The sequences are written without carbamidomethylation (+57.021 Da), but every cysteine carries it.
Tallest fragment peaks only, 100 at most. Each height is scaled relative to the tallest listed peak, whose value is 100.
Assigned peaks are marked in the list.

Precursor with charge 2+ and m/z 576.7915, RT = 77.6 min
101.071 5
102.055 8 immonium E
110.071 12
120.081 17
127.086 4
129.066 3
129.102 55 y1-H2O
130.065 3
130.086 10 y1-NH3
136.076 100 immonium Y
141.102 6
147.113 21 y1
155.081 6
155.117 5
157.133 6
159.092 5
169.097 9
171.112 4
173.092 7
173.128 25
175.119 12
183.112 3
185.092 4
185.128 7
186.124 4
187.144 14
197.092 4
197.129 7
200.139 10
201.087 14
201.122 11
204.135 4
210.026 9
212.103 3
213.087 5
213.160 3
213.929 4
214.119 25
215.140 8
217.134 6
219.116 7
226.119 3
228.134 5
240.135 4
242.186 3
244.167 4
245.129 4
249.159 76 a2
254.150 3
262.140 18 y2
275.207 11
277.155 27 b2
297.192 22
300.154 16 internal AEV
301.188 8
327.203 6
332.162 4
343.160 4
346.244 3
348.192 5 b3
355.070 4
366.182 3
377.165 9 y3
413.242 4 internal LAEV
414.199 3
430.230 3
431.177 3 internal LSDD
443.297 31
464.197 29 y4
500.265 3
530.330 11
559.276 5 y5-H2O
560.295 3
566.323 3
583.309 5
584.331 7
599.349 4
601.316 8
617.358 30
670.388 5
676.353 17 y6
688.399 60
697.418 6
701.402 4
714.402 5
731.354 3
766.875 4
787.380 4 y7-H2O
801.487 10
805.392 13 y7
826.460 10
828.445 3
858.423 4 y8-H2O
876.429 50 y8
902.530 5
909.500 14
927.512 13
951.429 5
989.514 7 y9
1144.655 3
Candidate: YLAEVLSDDK - confident, 99%
Modifications: none | Mass error: -2.2 ppm | Cleavages seen: 8 of 9 | Protein: 14-3-3 domain-containing protein (DPMN_086258, A0A9D3YH81) | Location: 133-142 | Measured neutral mass: 1151.568 Da

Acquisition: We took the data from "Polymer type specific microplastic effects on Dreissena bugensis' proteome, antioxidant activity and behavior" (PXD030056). Sample from Dreissena rostriformis bugensis. Digestive gland lysed in urea/thiourea/CHAPS buffer, sonicated, reduced, alkylated and trypsin-digested in solution; nano-LC on PepMap C18 (50 cm) with 170 min gradient; Q Exactive HF-X data-dependent acquisition, top 15. Conditions of this sample: material: digestive gland. Protease for the digest: trypsin. MS used: Q Exactive HF-X.